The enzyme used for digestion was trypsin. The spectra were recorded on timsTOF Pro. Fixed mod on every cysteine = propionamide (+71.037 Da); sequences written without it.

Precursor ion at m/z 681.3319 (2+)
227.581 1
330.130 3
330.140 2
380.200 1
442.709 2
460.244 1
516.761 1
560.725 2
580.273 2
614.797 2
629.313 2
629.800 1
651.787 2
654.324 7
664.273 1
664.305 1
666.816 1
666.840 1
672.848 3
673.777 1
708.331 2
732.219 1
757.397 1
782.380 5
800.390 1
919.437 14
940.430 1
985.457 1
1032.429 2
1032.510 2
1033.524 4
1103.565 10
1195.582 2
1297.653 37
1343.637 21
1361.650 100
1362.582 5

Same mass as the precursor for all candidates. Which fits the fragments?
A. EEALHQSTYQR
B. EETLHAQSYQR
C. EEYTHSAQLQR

Final answer: A, EEALHQSTYQR. b and y ions matched to peaks: 9 for A, 1 for B and 1 for C.

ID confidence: 0.99
Fragment ions:
654.324,y5
782.380,y6
919.437,y7
1032.510,y8
516.761,y8²⁺
1103.565,y9
330.130,b3
580.273,b5
708.331,b6
1361.650,precursor